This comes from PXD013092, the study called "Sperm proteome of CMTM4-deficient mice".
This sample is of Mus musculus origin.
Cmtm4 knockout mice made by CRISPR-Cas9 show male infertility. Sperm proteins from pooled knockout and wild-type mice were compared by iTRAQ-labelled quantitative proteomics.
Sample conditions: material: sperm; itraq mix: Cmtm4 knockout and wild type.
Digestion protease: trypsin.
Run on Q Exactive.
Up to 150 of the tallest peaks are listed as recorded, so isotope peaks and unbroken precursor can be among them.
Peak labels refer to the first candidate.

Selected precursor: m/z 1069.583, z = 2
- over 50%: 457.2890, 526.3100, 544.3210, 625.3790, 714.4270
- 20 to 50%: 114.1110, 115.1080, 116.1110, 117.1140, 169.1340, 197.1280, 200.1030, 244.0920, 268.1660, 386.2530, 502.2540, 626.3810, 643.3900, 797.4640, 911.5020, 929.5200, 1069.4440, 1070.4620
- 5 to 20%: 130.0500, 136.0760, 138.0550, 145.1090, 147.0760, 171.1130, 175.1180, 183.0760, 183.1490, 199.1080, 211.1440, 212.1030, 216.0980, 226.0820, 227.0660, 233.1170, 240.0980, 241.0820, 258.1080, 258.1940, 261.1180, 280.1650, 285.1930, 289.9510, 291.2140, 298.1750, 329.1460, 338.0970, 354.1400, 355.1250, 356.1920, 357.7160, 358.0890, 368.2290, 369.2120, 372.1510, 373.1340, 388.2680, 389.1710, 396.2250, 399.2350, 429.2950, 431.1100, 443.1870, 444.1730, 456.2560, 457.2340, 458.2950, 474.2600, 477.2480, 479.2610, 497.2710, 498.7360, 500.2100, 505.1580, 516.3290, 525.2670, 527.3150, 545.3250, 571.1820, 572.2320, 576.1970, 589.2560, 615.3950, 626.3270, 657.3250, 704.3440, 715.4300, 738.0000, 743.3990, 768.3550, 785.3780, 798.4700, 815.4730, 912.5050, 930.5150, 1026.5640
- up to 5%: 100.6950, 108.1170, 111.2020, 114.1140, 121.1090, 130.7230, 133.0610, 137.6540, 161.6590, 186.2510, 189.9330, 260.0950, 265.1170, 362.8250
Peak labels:
mz,ion
147.0760,y1
261.1180,y2
589.2560,y5
785.3780,y7
258.1940,b1
386.2530,b2
457.2890,b3
544.3210,b4
643.3900,b5
714.4270,b6
815.4730,b7
929.5200,b8
1026.5640,b9
130.0500,y1-NH3
244.0920,y2-NH3
372.1510,y3-H2O
373.1340,y3-NH3
500.2100,y4-H2O
572.2320,y5-NH3
768.3550,y7-NH3
526.3100,b4-H2O
625.3790,b5-H2O
797.4640,b7-H2O
911.5020,b8-H2O
429.2950,a3
516.3290,a4
615.3950,a5
169.1340,int(PV-CO)
171.1130,int(VA)
183.1490,int(PI-CO)
197.1280,int(PV)
199.1080,int(TP)
200.1030,int(QA)
211.1440,int(PI)
212.1030,int(NP)
216.0980,int(TN)
240.0980,int(QE-H2O)
258.1080,int(QE)
268.1660,int(PVA)
280.1650,int(TPV-H2O)
298.1750,int(TPV)
329.1460,int(AQE)
369.2120,int(TPVA)
396.2250,int(PVAQ)
443.1870,int(AQEN)
525.2670,int(PVAQE)
145.1090,whole tag
114.1110,tag reporter
114.1140,tag reporter
115.1080,tag reporter
116.1110,tag reporter
117.1140,tag reporter
458.2950,b3 iso1
527.3150,b4-H2O iso1
545.3250,b4 iso1
626.3810,b5-H2O iso1
715.4300,b6 iso1
798.4700,b7-H2O iso1
912.5050,b8-H2O iso1
930.5150,b8 iso1
Match: [iTRAQ4plex]-IQASVATNPIITPVAQENQ
Confidence: very high, 99%
Also possible: none
Modified residues: an iTRAQ 4-plex tag on the N-terminus
Elemental formula: C90[13C]3H156N25[15N]O31
Calculated monoisotopic mass: 2137.1501 Da
Explained intensity: 72%
Protein match: Apolipoprotein E (Apoe, P08226)
Neutral mass: 2137.151 Da
Residues the ladder does not order: I10-T12, P13-V14, A15-E17